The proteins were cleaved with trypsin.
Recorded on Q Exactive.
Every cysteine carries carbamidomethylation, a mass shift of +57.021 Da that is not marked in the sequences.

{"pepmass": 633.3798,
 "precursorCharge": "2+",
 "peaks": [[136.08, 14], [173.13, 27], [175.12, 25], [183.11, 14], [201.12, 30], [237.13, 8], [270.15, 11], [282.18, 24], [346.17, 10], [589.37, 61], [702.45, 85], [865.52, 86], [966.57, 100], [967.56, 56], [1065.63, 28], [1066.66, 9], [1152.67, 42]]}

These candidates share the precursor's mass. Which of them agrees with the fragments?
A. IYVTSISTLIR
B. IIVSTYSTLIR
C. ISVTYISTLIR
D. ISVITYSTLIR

Answer C: ISVTYISTLIR. The b and y ion matches total 4 for A, 3 for B, 8 for C and 6 for D.

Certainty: 99%
Peak identities:
imm(Y) 136.08
a2 173.13
y1 175.12
b2-H2O 183.11
b2 201.12
b3-H2O 282.18
y5 589.37
y6 702.45
y7 865.52
y8 966.57
y9 1065.63
y10 1152.67